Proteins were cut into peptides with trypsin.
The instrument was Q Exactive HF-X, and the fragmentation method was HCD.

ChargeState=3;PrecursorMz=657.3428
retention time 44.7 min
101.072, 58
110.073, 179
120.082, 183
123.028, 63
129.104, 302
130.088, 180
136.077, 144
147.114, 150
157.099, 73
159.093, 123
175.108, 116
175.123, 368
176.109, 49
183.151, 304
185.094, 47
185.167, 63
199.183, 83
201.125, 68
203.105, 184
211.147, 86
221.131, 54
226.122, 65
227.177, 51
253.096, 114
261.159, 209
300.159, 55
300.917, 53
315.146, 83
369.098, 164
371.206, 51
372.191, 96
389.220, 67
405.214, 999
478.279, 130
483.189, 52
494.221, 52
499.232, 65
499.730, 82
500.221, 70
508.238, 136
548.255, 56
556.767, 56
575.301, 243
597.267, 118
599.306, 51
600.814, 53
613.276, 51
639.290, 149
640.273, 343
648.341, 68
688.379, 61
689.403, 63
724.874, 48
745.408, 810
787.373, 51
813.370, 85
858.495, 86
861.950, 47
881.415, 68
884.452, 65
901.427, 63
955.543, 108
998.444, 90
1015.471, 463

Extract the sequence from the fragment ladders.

The precursor m/z of 657.3428 at charge 3+ translates to a neutral mass of 1969.007 Da.

y ions, from the C-terminus, starting at water plus a proton (19.018):
y1 147.114: +128.096 = K
y2 261.159: +114.045 = N
y3 389.220: +128.061 = Q
y4 575.301: +186.081 = W
y5 688.379: +113.078 = L/I
y6 745.408: +57.029 = G
y7 858.495: +113.087 = L/I
y8 955.543: +97.048 = P
From the last y ion up to MH+: 1014.47 = an unresolved gap

b series, N-terminal residue first, counted from a proton (1.007):
b2 203.105: +202.098 = possibly T + T
b? 901.427: +698.322 = an unresolved gap
b? 1015.471: +114.044 = N

Reading, N- to C-terminus: [202.098][698.322]NPLGLWQNK (unresolved stretches are given as masses). L stands for leucine or isoleucine, which have the same mass.

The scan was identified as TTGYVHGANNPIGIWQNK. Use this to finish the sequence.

202.098 Da is TT, whose residues add up to 202.095.
698.322 Da is GYVHGAN, whose residues add up to 698.314.
Its calculated mass is 1968.981 Da, and the precursor gives 1969.007.

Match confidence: 99%
Peak identities: 101.072 (Imm-Q), 110.073 (Imm-H), 129.104 (y1-H2O), 130.088 (y1-NH3), 136.077 (Imm-Y), 147.114 (y1), 159.093 (Imm-W), 175.108 (a2), 183.151 (internal-PI-CO), 185.094 (b2-H2O), 203.105 (b2), 211.147 (internal-PI), 261.159 (y2), 315.146 (internal-WQ), 371.206 (y3-H2O), 372.191 (y3-NH3), 389.220 (y3), 478.279 (y8²⁺), 499.232 (b10-H2O²⁺), 499.730 (b10-NH3²⁺), 508.238 (b10²⁺), 548.255 (b11-NH3²⁺), 556.767 (b11²⁺), 575.301 (y4), 688.379 (y5), 724.874 (y13²⁺), 745.408 (y6), 858.495 (y7), 884.452 (y16²⁺), 901.427 (b9), 955.543 (y8), 998.444 (b10-NH3), 1015.471 (b10)